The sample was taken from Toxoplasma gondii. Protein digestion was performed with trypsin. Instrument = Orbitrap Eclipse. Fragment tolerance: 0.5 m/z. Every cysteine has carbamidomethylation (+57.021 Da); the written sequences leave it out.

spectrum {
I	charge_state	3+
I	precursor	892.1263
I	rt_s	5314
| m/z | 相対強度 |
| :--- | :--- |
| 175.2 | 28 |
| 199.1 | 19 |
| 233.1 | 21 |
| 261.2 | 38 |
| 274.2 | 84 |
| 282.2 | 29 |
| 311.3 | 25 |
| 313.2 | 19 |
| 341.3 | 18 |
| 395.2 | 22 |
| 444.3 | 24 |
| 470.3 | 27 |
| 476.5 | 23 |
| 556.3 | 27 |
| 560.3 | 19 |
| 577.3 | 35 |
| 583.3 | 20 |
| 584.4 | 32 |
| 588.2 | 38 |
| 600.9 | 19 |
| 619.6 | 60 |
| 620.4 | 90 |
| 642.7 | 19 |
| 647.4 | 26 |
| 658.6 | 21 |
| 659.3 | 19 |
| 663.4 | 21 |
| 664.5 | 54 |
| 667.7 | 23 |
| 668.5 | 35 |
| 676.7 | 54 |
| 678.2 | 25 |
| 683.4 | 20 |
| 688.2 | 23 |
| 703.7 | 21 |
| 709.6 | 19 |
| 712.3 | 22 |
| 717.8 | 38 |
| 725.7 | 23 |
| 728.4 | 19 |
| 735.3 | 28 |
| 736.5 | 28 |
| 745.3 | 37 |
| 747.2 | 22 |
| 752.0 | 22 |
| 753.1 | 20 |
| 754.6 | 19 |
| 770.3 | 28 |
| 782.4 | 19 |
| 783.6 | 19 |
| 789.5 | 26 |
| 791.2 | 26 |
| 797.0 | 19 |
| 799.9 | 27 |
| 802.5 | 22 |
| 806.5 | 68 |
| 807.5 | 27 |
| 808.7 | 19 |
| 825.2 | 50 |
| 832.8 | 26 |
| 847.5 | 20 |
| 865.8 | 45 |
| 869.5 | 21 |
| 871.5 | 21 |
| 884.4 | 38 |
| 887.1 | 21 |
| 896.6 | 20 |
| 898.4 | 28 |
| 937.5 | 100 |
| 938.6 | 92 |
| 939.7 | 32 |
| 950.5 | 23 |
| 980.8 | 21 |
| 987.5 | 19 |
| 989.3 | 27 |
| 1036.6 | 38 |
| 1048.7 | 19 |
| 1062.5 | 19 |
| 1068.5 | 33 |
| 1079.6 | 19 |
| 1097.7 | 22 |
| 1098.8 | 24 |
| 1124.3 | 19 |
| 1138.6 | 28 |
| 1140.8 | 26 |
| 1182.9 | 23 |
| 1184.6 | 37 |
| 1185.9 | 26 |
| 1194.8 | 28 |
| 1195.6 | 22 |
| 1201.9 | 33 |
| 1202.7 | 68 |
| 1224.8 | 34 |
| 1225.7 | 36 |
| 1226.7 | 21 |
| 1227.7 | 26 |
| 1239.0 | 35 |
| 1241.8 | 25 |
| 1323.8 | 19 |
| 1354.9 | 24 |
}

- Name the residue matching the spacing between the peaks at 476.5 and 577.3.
  Taking the difference yields 100.8, in agreement with threonine (T), residue mass 101.0.

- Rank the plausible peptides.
  IHNPSFQQTNALVSTVMAASTSTLR (prob. 99%)

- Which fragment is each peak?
  y9+ = 937.5, y8+ = 806.5, y6+ = 664.5, b12++ = 676.7, y10+ = 1036.6, y5+ = 577.3, y12+ = 1224.8, b10++ = 584.4, y1+ = 175.2, y7+ = 735.3, y8+ 13C = 807.5, y8-NH3+ = 789.5, y6-NH3+ = 647.4, b4-H2O+ = 444.3, y4+ = 476.5, b2-H2O+ = 233.1, b16++ = 869.5, y13+ = 1323.8, y15++ = 754.6

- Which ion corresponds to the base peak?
  Ion: y9+. m/z: 937.5. Corresponds to the last 9 residues (MAASTSTLR), charge 1+.

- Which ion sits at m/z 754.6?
  That's y15++ at m/z 754.6, in other words the last 15 residues (ALVSTVMAASTSTLR), charge 2+.